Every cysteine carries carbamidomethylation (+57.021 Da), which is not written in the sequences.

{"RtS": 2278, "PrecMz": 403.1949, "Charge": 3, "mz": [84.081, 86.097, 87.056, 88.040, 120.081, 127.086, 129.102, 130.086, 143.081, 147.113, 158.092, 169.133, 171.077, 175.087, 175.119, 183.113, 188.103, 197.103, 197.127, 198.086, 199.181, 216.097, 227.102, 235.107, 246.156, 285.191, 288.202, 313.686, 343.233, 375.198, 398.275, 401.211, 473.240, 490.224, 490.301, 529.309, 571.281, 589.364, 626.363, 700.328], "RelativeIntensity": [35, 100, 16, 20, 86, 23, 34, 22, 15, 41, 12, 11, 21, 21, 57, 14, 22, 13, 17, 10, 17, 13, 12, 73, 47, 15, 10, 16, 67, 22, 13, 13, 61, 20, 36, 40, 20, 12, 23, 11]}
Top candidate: DFGRELDEAR
Estimated probability: 99%
Modifications: none
Elemental formula: C50H78N16O19
Calculated mass: 1206.5629 Da
Bonds covered: 5 of 9
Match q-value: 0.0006
Observed mass: 1206.563 Da
Identified fragments: y1 = 175.119; y2 = 246.156; y3 = 375.198; y3²⁺ = 188.103; y4 = 490.224; y8²⁺ = 473.240; y1-NH3 = 158.092; a1 = 88.040; a2 = 235.107; imm(L/I) = 86.097; imm(F) = 120.081

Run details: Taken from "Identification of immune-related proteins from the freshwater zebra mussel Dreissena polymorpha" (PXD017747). The analysed material came from Dreissena polymorpha. The protease here was trypsin. Spectra were acquired on Q Exactive HF.